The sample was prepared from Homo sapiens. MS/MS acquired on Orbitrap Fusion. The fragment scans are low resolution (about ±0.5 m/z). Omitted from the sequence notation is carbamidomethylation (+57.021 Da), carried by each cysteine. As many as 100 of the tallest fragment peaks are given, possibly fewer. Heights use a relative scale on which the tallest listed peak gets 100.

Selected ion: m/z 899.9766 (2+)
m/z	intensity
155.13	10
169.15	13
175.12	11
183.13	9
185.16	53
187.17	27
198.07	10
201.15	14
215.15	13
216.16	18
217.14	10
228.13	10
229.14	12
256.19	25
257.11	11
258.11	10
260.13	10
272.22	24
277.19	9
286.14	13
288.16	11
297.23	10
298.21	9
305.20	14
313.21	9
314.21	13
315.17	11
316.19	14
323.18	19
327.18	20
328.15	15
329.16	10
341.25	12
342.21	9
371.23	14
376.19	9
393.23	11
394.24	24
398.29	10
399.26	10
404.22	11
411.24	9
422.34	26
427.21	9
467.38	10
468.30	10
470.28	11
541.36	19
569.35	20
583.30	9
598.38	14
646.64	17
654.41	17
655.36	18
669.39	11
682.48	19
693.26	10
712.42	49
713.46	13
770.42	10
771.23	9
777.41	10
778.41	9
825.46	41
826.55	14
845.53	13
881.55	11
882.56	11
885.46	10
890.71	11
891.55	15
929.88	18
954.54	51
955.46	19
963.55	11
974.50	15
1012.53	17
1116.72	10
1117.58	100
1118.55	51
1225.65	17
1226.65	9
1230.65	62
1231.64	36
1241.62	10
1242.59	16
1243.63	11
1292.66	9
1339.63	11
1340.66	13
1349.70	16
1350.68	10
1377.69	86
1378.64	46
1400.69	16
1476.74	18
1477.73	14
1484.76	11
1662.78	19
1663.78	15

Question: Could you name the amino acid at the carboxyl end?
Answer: Residue: arginine (R).

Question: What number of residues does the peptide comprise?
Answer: The peptide has 16 residues.

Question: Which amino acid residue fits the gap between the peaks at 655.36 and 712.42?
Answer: The observed gap, 57.06, agrees with the residue mass of glycine (G), 57.02.

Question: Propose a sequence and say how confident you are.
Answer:
* K[Label:13C(6)15N(2)]GEVFLYEIGGNIGER[Label:13C(6)15N(4)]	very high

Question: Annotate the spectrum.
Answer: 185.16: y1+ +R[Label:13C(6)15N(4)]; 314.21: y2+ +E; 371.23: y3+ +G; 598.38: y5+ +NI; 655.36: y6+ +G; 712.42: y7+ +G; 825.46: y8+ +I; 954.54: y9+ +E; 1117.58: y10+ +Y; 1230.65: y11+ +L; 1377.69: y12+ +F; 1476.74: y13+ +V; 1662.78: y15+ +GE; 323.18: b3+ +K[Label:13C(6)15N(2)]GE; 422.34: b4+ +V; 569.35: b5+ +F; 682.48: b6+ +L; 845.53: b7+ +Y; 974.50: b8+ +E; 305.20: b3-H2O+; 404.22: b4-H2O+; 394.24: a4+; 541.36: a5+; 654.41: a6+; 713.46: y7+ isotope; 826.55: y8+ isotope; 955.46: y9+ isotope; 1118.55: y10+ isotope; 1231.64: y11+ isotope; 1378.64: y12+ isotope; 1477.73: y13+ isotope; 1663.78: y15+ isotope

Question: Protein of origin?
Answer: Rho GTPase-activating protein 18 (ARHGAP18, Q8N392), residues 621 to 636.